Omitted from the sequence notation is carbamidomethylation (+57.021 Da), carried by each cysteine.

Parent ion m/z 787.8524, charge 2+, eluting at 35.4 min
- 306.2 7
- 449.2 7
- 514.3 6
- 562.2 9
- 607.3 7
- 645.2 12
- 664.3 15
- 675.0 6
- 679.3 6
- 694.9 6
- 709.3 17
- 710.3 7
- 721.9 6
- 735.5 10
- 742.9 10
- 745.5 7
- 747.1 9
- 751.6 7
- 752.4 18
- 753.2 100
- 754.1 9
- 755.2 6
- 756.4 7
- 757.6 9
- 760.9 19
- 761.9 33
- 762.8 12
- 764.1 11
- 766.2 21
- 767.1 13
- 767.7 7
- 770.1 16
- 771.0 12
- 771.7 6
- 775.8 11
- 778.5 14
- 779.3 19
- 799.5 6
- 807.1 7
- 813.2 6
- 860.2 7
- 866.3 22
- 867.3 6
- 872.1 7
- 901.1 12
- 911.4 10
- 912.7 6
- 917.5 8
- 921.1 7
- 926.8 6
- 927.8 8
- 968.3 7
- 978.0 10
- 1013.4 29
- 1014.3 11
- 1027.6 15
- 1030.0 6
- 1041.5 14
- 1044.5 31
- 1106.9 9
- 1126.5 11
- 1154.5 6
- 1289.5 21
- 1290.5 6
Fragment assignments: y2 at 306.2 | b3 at 449.2 | b4 at 562.2 | y5 at 607.3 | y11++ at 645.2 | y6 at 664.3 | y12++ at 694.9 | b5 at 709.3 | b5 M+1 at 710.3 | b6-H2O at 778.5 | y7 at 779.3 | y8 at 866.3 | y8 M+1 at 867.3 | b7 at 911.4 | y9 at 1013.4 | y9 M+1 at 1014.3 | y10 at 1126.5 | b10 at 1154.5 | y11 at 1289.5 | y11 M+1 at 1290.5
Putative peptide: WVYLFSDGN(+0.98)ADMR
Confidence: fairly confident, 95%
Not ruled out: none
PTMs: deamidation on N9
Elemental formula: C71H99N17O22S
Share of listed intensity explained: 30%
Cleavages seen: 10 of 12

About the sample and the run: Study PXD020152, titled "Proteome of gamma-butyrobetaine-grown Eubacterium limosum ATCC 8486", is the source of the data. Biological source: Eubacterium limosum. Conditions of this sample: strain: ATCC 8486; genome: CP019962.1; material: cells; treatment: gamma-butyrobetaine as growth substrate; dose: 50 mM; medium: defined anaerobic low salt medium. enzyme=trypsin. Mass spectrometer: Orbitrap Fusion. Fragment m/z values are accurate only to about 0.5.